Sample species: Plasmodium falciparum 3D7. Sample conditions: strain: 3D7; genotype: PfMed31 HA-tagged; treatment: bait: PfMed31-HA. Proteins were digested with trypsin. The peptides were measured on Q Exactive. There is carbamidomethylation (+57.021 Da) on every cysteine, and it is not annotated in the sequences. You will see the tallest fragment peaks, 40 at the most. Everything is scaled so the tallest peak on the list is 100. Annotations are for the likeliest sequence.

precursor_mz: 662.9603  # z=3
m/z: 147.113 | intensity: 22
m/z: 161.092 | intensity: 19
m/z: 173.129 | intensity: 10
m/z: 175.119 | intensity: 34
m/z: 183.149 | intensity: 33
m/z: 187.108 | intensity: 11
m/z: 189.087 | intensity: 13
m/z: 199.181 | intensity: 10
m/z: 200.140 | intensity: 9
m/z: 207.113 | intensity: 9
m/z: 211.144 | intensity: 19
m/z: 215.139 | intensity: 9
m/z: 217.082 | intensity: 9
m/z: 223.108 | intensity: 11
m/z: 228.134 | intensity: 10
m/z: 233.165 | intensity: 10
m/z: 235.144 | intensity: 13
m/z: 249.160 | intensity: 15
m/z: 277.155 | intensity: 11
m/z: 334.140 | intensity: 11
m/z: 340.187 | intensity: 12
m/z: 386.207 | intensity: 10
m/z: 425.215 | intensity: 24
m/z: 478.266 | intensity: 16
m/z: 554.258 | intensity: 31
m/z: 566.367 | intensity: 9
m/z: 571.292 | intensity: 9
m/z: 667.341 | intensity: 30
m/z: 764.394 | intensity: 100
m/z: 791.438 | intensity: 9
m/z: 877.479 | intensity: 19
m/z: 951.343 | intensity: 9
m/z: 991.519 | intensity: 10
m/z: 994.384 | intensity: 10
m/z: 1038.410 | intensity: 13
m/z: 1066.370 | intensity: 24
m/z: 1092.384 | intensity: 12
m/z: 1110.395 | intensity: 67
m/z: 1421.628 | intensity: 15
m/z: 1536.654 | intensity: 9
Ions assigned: 161.09 (a2) | 175.12 (y1) | 183.15 (internal LP-CO) | 189.09 (b2) | 211.14 (internal LP) | 334.14 (b3-H2O) | 340.19 (internal PLE) | 425.22 (y3) | 554.26 (y4) | 667.34 (y5) | 764.39 (y6) | 877.48 (y7) | 1092.38 (b9-H2O) | 1110.40 (b9) | 1421.63 (y11) | 1536.65 (y12)
Rank 1: TSYVDVYEDLPLEYSR, carrying a calcium ion in place of two protons (+37.947 Da) at an undetermined site 90%
From protein: Ribosome biogenesis protein TSR1, putative (PF3D7_1451900, Q8IKV7)